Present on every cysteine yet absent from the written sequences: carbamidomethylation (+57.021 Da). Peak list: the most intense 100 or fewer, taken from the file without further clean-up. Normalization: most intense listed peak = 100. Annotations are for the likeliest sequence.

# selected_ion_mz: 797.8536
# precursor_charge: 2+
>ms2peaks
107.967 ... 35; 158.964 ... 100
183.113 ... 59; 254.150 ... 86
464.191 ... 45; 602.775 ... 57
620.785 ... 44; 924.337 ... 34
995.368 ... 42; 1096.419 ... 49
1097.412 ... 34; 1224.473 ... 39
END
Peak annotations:
464.191 y(3)
924.337 y(7)
995.368 y(8)
1096.419 y(9)
1224.473 y(10)
183.113 b(2)-H2O
254.150 b(3)-H2O
Proposed peptide: VTAVQTAESEDCER
Confidence in the match: 90%
Other contenders: n/a
Mods: only the fixed ones; Molecular formula: C62H103N19O28S; Mass error: -0.9 ppm; Explained intensity: 57%; Bond coverage: 5 of 13; Order not shown by the fragments: V1-V4, E8-D11, C12-R14

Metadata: This sample is of Rattus norvegicus origin. Conditions of this sample: method: nanoLC-MS/MS, data-dependent acquisition, label-free. The digestion used trypsin.